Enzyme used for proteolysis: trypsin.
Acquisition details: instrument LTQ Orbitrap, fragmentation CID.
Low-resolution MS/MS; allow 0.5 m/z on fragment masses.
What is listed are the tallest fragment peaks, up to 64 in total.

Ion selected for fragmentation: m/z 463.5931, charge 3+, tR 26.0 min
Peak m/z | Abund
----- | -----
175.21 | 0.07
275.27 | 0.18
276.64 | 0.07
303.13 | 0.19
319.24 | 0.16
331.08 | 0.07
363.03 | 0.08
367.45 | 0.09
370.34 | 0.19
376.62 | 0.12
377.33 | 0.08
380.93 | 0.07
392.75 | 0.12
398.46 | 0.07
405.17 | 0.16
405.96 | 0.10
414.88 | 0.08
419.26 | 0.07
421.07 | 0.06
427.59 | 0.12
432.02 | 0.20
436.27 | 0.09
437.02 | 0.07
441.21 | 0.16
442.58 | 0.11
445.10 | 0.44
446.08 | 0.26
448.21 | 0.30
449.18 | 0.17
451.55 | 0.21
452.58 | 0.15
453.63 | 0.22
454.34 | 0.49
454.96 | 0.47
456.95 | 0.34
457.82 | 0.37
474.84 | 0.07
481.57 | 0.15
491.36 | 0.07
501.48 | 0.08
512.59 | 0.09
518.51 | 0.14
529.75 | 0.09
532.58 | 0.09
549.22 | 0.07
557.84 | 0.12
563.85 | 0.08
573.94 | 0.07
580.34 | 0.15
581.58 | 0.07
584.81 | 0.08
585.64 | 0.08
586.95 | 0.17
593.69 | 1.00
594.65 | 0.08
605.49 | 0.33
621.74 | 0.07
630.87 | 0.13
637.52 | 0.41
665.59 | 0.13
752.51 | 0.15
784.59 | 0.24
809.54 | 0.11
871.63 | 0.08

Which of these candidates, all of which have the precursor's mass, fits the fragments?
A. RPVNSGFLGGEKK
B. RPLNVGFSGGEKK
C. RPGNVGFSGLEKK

Candidate B, RPLNVGFSGGEKK. Matches (b and y ions) = 6 for A, 20 for B and 8 for C.

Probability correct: 0.99
Peak annotations:
m/z 454.96: y9^2
m/z 637.52: b6
m/z 457.82: parent-18^3
m/z 605.49: y6
m/z 784.59: b7
m/z 275.27: y2
m/z 319.24: b6^2
m/z 752.51: y7
m/z 518.51: y5
m/z 427.59: b8-18^2
m/z 557.84: b11^2
m/z 392.75: b7^2
m/z 809.54: y8
m/z 436.27: b8^2
m/z 367.45: b3
m/z 871.63: b8
m/z 501.48: y5-17